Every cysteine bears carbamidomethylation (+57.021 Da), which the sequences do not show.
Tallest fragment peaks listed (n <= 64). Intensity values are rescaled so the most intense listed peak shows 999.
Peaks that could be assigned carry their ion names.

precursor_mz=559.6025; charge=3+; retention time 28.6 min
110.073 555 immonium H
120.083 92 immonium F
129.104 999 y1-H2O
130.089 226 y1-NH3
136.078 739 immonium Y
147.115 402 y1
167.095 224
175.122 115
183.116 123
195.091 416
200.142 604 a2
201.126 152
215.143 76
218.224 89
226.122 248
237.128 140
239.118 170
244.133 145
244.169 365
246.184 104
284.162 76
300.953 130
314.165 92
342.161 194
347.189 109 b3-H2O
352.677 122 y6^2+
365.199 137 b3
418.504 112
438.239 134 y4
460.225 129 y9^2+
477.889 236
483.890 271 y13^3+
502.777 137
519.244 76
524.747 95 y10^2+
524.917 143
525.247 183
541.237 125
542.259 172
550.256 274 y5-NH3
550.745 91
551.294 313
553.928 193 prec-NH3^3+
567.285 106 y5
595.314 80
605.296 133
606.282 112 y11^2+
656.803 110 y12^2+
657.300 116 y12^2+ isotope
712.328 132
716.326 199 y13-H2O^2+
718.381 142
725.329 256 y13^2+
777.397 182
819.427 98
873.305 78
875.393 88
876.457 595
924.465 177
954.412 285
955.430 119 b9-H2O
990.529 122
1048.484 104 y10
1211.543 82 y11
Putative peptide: NIHTYEGGTHESGFK, confident, 99%
Formula: C73H105N21O25
Calculated mass: 1675.7590 Da
Precursor mass error: +15.9 ppm
Bonds covered: 9 of 14
Precursor neutral mass: 1675.786 Da
Termini: one end was not made by the enzyme
Order not shown by the fragments: N1-I2, G7-T9, S12-F14

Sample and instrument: Experimental condition: material: bacterial cells; medium: meat simulation medium; time: exponential growth phase. Digested with trypsin. Acquisition: HCD on Q Exactive HF-X.